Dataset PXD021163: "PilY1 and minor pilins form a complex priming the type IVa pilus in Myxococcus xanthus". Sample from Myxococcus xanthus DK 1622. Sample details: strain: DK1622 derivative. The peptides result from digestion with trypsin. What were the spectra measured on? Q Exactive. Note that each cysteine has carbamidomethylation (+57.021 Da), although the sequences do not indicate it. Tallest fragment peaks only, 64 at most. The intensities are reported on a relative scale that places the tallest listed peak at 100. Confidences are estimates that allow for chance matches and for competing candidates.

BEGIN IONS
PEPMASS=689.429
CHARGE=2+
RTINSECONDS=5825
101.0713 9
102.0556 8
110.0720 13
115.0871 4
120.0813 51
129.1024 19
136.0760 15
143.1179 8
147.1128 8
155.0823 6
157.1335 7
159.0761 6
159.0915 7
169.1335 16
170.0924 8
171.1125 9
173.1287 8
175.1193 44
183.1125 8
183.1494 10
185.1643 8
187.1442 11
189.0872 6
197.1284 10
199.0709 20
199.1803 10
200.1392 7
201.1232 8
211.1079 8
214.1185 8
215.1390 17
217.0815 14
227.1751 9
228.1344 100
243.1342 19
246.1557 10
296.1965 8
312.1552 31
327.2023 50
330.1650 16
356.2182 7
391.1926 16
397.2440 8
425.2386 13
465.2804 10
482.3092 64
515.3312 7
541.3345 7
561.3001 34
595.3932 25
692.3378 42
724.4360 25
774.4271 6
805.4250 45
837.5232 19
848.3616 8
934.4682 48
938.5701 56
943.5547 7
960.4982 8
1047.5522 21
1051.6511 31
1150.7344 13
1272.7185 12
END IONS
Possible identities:
1. LNVITLELPPLR 0.99
Mods: none
Monoisotopic mass: 1376.8391 Da
Share of listed intensity explained: 39%
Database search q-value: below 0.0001
Protein's organism: Myxococcus xanthus
Observed mass: 1376.843 Da
Fragment ions: 175.1193 -> y1, 482.3092 -> y4, 595.3932 -> y5, 724.4360 -> y6, 837.5232 -> y7, 938.5701 -> y8, 1051.6511 -> y9, 228.1344 -> b2, 327.2023 -> b3, 541.3345 -> b5, 465.2804 -> y4-NH3, 211.1079 -> b2-NH3, 200.1392 -> a2, 356.2182 -> internal LEL, 102.0556 -> imm(E)
Looks chimeric with: ESLLELMGISER [z=2] - 217.0815 -> b2, 330.1650 -> b3, 391.1926 -> y3, 561.3001 -> y5, 692.3378 -> y6, 805.4250 -> y7, 934.4682 -> y8, 1047.5522 -> y9